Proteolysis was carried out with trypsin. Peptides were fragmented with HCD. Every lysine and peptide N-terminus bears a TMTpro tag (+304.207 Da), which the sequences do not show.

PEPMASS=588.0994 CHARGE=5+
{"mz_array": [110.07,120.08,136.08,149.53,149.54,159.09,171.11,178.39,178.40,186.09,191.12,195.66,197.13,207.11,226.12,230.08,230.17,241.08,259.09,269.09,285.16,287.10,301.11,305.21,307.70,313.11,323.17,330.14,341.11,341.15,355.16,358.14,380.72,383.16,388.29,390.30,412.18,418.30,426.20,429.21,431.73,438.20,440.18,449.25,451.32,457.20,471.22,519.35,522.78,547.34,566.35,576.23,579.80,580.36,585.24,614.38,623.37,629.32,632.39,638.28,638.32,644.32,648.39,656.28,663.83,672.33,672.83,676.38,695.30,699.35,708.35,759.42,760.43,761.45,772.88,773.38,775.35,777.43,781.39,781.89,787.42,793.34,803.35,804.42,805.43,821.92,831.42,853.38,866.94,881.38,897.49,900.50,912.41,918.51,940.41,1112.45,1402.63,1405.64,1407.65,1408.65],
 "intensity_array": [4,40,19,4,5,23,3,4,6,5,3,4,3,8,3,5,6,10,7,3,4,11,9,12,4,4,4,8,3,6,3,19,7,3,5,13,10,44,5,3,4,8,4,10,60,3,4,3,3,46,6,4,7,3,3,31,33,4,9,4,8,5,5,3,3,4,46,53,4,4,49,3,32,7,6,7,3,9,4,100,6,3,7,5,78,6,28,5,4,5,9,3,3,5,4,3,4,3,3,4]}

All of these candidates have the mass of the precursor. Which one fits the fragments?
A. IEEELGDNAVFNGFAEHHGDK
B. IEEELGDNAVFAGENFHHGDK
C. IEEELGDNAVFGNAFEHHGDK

Select B (IEEELGDNAVFAGENFHHGDK).

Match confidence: confident, 99%
Fragment annotation: 110.07 (imm H), 120.08 (imm F), 171.11 (int. LG), 186.09 (int. NA), 230.08 (int. DN), 241.08 (int. EE-H2O), 259.09 (int. EE), 285.16 (int. NAV), 287.10 (int. GDN), 301.11 (int. DNA), 305.21 (intact tag), 358.14 (int. GDNA), 380.72 (y4 2+), 390.30 (a1), 418.30 (b1), 449.25 (y5 2+), 451.32 (y1), 519.35 (a2), 522.78 (y6 2+), 547.34 (b2), 566.35 (y2), 579.80 (y7 2+), 623.37 (y3), 644.32 (y8 2+), 648.39 (a3), 663.83 (y9-H2O 2+), 672.83 (y9 2+), 676.38 (b3), 699.35 (y10-H2O 2+), 708.35 (y10 2+), 760.43 (y4), 772.88 (y11-H2O 2+), 773.38 (y11-NH3 2+), 777.43 (a4), 781.89 (y11 2+), 787.42 (b4-H2O), 805.43 (b4), 831.42 (y12 2+), 866.94 (y13 2+), 897.49 (y5), 900.50 (b5-H2O), 918.51 (b5)